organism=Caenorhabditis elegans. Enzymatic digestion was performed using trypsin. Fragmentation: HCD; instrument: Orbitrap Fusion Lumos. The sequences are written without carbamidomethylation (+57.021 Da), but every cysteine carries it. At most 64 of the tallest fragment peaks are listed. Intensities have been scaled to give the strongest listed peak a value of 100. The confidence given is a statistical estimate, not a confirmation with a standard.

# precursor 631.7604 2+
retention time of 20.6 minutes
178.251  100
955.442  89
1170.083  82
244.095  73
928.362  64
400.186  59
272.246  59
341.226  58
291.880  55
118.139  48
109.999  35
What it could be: {"DQCQEM[Oxidation]NPPK": 0.60}
Neutral mass: 1261.506 Da
Assigned peaks:
mz,ion
244.095,b2